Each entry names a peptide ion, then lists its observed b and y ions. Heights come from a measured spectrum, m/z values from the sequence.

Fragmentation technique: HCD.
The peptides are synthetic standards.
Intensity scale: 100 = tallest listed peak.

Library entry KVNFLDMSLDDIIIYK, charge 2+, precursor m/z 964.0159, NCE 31
147.1128 (I=28)(y_1) 228.1707 (I=12)(b_2) 310.1761 (I=100)(y_2) 342.2136 (I=13)(b_3)
423.2602 (I=58)(y_3) 489.2820 (I=13)(b_4) 536.3442 (I=28)(y_4) 582.2919 (I=2)(b_10++)
602.3661 (I=30)(b_5) 639.8054 (I=25)(b_11++) 649.4283 (I=20)(y_5) 696.3474 (I=17)(b_12++)
717.3930 (I=31)(b_6) 752.8894 (I=9)(b_13++) 764.4553 (I=14)(y_6) 809.4315 (I=3)(b_14++)
848.4335 (I=16)(b_7) 879.4822 (I=12)(y_7) 935.4655 (I=9)(b_8) 992.5663 (I=9)(y_8)
1048.5496 (I=7)(b_9) 1079.5983 (I=25)(y_9) 1163.5765 (I=12)(b_10) 1210.6388 (I=29)(y_10)
1278.6035 (I=49)(b_11) 1325.6658 (I=45)(y_11) 1391.6875 (I=41)(b_12) 1438.7498 (I=24)(y_12)
1504.7716 (I=29)(b_13) 1585.8182 (I=8)(y_13) 1617.8557 (I=13)(b_14) 1699.8611 (I=11)(y_14)
1798.9296 (I=4)(y_15)

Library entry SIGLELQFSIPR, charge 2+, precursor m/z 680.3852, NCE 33
175.1190 (I=9)(y_1) 201.1234 (I=39)(b_2) 258.1448 (I=69)(b_3) 272.1717 (I=78)(y_2)
371.2289 (I=8)(b_4) 385.2558 (I=19)(y_3) 430.7531 (I=1)(y_7++) 472.2878 (I=38)(y_4)
500.2715 (I=10)(b_5) 613.3555 (I=3)(b_6) 619.3562 (I=61)(y_5) 741.4141 (I=2)(b_7)
747.4148 (I=64)(y_6) 860.4988 (I=75)(y_7) 888.4825 (I=2)(b_8) 989.5414 (I=85)(y_8)
1102.6255 (I=9)(y_9) 1159.6470 (I=100)(y_10)

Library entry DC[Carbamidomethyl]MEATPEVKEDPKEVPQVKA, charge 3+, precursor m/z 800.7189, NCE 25
218.1499 (I=15)(y_2) 276.0649 (I=59)(b_2) 317.2183 (I=2)(y_3) 407.1053 (I=16)(b_3)
449.7715 (I=2)(y_8++) 498.2979 (I=100)(y_9++) 536.1479 (I=18)(b_4) 542.3297 (I=17)(y_5)
607.1851 (I=11)(b_5) 641.3981 (I=3)(y_6) 684.3801 (I=4)(y_12++) 708.2327 (I=10)(b_6)
733.9143 (I=5)(y_13++) 770.4407 (I=6)(y_7) 846.9620 (I=78)(y_15++) 897.4858 (I=39)(y_16++)
933.0044 (I=50)(y_17++) 995.5884 (I=12)(y_9) 997.5257 (I=44)(y_18++) 1042.4692 (I=3)(b_18++)
1063.0459 (I=37)(y_19++) 1092.0034 (I=8)(b_19++) 1239.6580 (I=3)(y_11) 1405.5610 (I=13)(b_12)

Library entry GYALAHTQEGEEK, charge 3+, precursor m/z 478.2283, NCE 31
147.1128 (I=20)(y_1) 221.0921 (I=29)(b_2) 276.1554 (I=14)(y_2) 292.1292 (I=9)(b_3)
462.2195 (I=9)(y_4) 479.2173 (I=39)(y_8++) 486.2327 (I=6)(b_9++) 514.7434 (I=33)(b_10++)
571.2778 (I=25)(y_10++) 591.2620 (I=8)(y_5) 606.7964 (I=100)(y_11++) 719.3206 (I=6)(y_6)
820.3683 (I=28)(y_7) 957.4272 (I=12)(y_8) 1028.4644 (I=9)(y_9)

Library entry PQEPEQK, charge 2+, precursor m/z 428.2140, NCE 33
147.1128 (I=30)(y_1) 226.1186 (I=73)(b_2) 251.1370 (I=3)(y_4++) 275.1714 (I=29)(y_2)
355.1612 (I=100)(b_3) 404.2140 (I=6)(y_3) 452.2140 (I=13)(b_4) 501.2667 (I=80)(y_4)
581.2566 (I=15)(b_5) 630.3093 (I=15)(y_5) 709.3151 (I=1)(b_6) 758.3679 (I=13)(y_6)